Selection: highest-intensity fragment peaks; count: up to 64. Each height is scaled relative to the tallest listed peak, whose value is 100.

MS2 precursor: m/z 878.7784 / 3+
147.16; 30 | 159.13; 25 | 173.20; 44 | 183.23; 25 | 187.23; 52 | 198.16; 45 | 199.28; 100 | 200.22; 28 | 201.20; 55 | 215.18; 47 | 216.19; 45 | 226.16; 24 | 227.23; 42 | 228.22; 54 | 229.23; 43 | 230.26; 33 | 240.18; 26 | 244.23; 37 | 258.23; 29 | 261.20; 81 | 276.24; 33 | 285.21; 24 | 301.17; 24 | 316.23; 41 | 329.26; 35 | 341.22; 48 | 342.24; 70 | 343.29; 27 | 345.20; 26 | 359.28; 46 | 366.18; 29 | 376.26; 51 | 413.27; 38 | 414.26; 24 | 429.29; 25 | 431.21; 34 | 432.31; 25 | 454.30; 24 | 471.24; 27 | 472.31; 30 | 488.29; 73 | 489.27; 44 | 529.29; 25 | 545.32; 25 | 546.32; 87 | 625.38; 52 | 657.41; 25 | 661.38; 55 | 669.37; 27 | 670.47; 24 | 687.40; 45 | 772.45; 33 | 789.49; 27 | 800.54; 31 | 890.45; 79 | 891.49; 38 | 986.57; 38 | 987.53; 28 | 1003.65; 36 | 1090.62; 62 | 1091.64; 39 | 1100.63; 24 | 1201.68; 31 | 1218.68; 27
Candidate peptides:
- ITGSLTNIQSSGGTVQSLTQDGLDNK, almost certain
Mods: none
Molecular formula: C108H184N32O44
Theoretical neutral mass: 2633.3144 Da
Error: -0.4 ppm
Explained intensity: 44%
Protein: Mitochondrial import inner membrane translocase subunit TIM50 (408569, A0A7M7R525)
Location: 53-78
Taxon: Apis mellifera
Measured neutral mass: 2633.313 Da
Peak annotations: 147.16 y1+; 187.23 a2+; 215.18 b2+; 244.23 a3+; 261.20 y2+; 341.22 b4-H2O+; 359.28 b4+; 376.26 y3+; 454.30 b5-H2O+; 471.24 y4-H2O+; 472.31 b5+; 489.27 y4+; 529.29 y5-NH3+; 545.32 a6+; 546.32 y5+; 661.38 y6+; 669.37 b7-H2O+; 687.40 b7+; 789.49 y7+; 800.54 b8+; 890.45 y8+; 891.49 y8+ M+1; 1003.65 y9+; 1090.62 y10+; 1091.64 y10+ M+1; 1218.68 y11+

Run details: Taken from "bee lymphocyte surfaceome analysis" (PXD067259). The sample comes from Apis mellifera. Conditions of this sample: material: hemocytes; extract: cell-surface tryptic shaving peptides. The peptides result from digestion with trypsin. The instrument in this experiment was Orbitrap Exploris 240; ions were fragmented by HCD. Expect fragment mass errors of up to 0.5 m/z.